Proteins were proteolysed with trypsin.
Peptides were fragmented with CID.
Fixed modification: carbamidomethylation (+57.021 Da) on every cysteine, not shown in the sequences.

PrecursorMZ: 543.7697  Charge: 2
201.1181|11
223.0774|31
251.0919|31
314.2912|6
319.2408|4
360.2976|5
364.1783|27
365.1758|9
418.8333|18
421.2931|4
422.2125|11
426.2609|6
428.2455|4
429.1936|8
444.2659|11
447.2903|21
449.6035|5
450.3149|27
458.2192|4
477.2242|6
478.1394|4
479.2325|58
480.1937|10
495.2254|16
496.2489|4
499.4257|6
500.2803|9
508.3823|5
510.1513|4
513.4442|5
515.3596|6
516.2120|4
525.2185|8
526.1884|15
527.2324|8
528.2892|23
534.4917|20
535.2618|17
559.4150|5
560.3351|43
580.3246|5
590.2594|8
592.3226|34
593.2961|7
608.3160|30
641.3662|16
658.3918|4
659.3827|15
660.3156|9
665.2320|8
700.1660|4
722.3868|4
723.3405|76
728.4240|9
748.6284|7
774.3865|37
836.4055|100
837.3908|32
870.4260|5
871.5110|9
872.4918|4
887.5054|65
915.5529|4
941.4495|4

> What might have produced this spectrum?
SYIMLGGSMK [0.99]

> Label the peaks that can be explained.
b3 at 364.18; y3 at 365.18; y4 at 422.21; b4-H2O at 477.22; y5 at 479.23; b4 at 495.23; prec-NH3++ at 535.26; y6 at 592.32; b5 at 608.32; y7 at 723.34; y8 at 836.41

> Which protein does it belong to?
CHRD domain-containing protein (CHLRE_12g533150v5, A8IVS3), residues 77 to 86.

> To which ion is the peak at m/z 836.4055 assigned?
Identity of m/z 836.4055: y8 - the last 8 residues (IMLGGSMK), charge 1+.